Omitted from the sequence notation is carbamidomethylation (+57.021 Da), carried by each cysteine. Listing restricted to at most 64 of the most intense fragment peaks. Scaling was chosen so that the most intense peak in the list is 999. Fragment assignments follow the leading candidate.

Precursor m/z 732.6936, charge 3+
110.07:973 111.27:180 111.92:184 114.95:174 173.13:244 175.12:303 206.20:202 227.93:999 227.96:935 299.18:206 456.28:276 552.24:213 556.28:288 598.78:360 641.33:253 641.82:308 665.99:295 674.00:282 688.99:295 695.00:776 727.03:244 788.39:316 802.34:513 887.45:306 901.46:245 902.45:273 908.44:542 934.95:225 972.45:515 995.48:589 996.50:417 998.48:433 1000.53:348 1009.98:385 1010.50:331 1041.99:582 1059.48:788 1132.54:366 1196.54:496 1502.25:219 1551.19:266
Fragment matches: 175.12 [y1 +R] | 802.34 [y6] | 972.45 [y8 +GL] | 1059.48 [y9 +S] | 1196.54 [y10 +H] | 598.78 [y10++] | 998.48 [y18++] | 665.99 [y18+++] | 1041.99 [y19++ +S] | 695.00 [y19+++] | 788.39 [b8] | 901.46 [b9 +I] | 1000.53 [b10 +V] | 641.33 [b13++ +HSG] | 173.13 [a2] | 456.28 [int. KDIV] | 110.07 [H immonium]
Proposed peptide: ISGASEKDIVHSGLAYTM[Dioxidation]ER
Estimated probability: 0.85
Not ruled out: none
Monoisotopic mass: 2195.0528 Da | Precursor error: +2.8 ppm | Share of listed intensity explained: 48% | Cleavages seen: 10 of 19 | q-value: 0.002

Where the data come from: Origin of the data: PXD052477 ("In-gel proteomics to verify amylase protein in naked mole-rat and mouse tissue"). Species in the dataset: Mus musculus and Heterocephalus glaber. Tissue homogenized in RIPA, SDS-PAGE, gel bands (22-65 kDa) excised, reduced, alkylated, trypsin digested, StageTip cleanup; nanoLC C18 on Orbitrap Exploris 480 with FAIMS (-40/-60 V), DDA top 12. Recorded for this sample: extract: in-gel tryptic digest. For digestion, trypsin was used. Fragmentation: HCD; instrument: Orbitrap Exploris 480.